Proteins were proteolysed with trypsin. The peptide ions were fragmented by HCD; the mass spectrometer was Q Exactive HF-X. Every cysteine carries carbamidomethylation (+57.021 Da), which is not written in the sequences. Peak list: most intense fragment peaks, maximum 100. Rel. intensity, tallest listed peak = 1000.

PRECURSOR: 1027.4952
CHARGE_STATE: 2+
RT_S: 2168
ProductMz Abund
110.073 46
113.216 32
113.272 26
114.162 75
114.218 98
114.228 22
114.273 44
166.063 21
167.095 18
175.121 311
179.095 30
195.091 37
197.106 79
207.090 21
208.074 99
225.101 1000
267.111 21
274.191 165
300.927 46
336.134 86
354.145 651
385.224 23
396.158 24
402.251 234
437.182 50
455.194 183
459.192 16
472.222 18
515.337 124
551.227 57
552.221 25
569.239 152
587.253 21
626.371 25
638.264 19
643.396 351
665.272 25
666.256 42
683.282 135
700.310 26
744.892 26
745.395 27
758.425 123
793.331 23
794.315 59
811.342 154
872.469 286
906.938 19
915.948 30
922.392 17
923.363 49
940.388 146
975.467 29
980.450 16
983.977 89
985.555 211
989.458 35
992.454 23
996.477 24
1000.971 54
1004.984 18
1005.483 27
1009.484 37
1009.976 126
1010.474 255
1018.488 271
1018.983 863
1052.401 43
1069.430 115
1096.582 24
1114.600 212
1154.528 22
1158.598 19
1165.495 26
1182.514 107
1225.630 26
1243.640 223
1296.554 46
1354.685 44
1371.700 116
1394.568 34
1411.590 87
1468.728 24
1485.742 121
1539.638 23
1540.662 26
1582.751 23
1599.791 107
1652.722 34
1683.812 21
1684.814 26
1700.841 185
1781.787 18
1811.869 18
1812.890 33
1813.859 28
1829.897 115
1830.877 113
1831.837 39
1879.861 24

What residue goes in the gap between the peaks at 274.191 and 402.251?
The gap comes to 128.060. The residue that fits is glutamine (Q), residue mass 128.059.

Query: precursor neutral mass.
Neutral mass: 2052.976 Da; formula: (m/z − 1.00728) × 2.

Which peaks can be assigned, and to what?
175.121,y1 +R
274.191,y2 +V
402.251,y3 +Q
515.337,y4 +L
643.396,y5 +Q
758.425,y6 +D
872.469,y7 +N
985.555,y8 +L
1114.600,y9 +E
1243.640,y10 +E
1371.700,y11 +Q
1485.742,y12 +N
1599.791,y13 +N
1700.841,y14 +T
1829.897,y15 +E
983.977,y16++ +H
225.101,b2 +SH
354.145,b3 +E
455.194,b4 +T
569.239,b5 +N
683.282,b6 +N
811.342,b7 +Q
940.388,b8 +E
1069.430,b9 +E
1182.514,b10 +L
1296.554,b11 +N
1411.590,b12 +D
1539.638,b13 +Q
1652.722,b14 +L
1879.861,b16 +QV
385.224,y3-NH3
626.371,y5-NH3
1096.582,y9-H2O
1225.630,y10-H2O
1354.685,y11-NH3
1468.728,y12-NH3
1582.751,y13-NH3
1683.812,y14-NH3
1811.869,y15-H2O
906.938,y15-NH3++
975.467,y16-NH3++
207.090,b2-H2O
336.134,b3-H2O
437.182,b4-H2O
551.227,b5-H2O
665.272,b6-H2O
666.256,b6-NH3
793.331,b7-H2O
794.315,b7-NH3
923.363,b8-NH3
1052.401,b9-NH3
1165.495,b10-NH3
1394.568,b12-NH3
197.106,a2
1154.528,a10
1018.488,parent-H2O++
1018.983,parent-NH3++
267.111,int(HE)
459.192,int(ETNN)
110.073,immonium H
1684.814,y14-NH3 iso1

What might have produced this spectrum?
- SHETNNQEELNDQLQVR [99%]

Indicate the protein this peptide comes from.
Lysine--tRNA ligase (lysS, A0A5F0MW90, Carnobacterium divergens), residues 2 to 18.

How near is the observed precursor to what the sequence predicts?
Calculated m/z 1027.4803 implies an error of +14.5 ppm.

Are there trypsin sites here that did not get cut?
Zero.